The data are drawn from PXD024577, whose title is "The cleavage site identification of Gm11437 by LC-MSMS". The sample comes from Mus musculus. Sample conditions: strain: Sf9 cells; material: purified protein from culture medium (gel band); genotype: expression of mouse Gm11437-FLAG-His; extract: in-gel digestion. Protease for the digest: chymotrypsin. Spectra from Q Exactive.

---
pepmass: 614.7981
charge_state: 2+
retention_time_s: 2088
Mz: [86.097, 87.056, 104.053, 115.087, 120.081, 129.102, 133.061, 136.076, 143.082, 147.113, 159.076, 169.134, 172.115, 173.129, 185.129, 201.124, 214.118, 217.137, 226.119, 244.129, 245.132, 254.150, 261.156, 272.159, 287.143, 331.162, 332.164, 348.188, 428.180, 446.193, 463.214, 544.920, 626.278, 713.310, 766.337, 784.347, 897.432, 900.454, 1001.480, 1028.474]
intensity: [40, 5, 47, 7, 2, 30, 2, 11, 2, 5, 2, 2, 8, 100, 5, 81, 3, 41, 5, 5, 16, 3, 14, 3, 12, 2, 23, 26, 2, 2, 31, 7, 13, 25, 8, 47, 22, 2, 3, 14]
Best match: SLMIASYDSNK, 0.99
Mods: none; Chemical formula: C52H85N13O19S; Calculated monoisotopic mass: 1227.5805 Da; Error: +0.9 ppm; Share of listed intensity explained: 91%; Backbone bonds with an ion: 9 of 10; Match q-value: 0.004; Species: Mus musculus; Measured neutral mass: 1227.582 Da; Termini: one end was not made by the enzyme; Stretches of unproven order: S1-L2
Peak annotations:
immonium L/I 86.097
immonium N 87.056
immonium M 104.053
y1-H2O 129.102
immonium Y 136.076
y1 147.113
int. AS 159.076
a2 173.129
int. IA 185.129
b2 201.124
int. LM-CO 217.137
y2-NH3 244.129
int. LM 245.132
int. IAS-H2O 254.150
y2 261.156
int. IAS 272.159
y3-NH3 331.162
b3 332.164
y3 348.188
y4 463.214
y5 626.278
y6 713.310
y7-H2O 766.337
y7 784.347
y8 897.432
y9 1028.474